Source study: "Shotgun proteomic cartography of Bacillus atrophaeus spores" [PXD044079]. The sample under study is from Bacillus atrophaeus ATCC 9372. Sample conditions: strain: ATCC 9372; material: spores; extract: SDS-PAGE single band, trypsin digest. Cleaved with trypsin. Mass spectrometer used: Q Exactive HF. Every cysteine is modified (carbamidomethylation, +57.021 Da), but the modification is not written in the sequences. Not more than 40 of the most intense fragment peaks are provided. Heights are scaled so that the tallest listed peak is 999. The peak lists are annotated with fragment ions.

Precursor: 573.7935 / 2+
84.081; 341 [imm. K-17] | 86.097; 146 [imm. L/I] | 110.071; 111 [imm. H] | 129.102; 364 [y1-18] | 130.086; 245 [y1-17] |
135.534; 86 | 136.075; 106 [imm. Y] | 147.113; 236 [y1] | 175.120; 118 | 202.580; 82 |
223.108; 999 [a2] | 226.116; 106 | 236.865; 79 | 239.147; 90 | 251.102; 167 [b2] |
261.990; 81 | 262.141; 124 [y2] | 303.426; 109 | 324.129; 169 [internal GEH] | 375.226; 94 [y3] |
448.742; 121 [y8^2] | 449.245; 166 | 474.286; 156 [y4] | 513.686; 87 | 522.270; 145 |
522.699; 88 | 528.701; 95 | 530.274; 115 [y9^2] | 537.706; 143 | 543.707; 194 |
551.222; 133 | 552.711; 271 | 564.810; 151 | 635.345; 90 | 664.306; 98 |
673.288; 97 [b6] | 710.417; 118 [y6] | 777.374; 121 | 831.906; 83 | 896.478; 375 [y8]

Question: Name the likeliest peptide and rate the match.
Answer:
* SYGEHVVLDK (99%)

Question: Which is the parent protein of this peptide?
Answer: ABC transporter domain-containing protein (BATR1942_20275, A0ABM5M4A2), residues 13 to 22.

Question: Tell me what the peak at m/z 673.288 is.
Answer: m/z 673.288 is due to b6, that is, the first 6 residues (SYGEHV), charge 1+.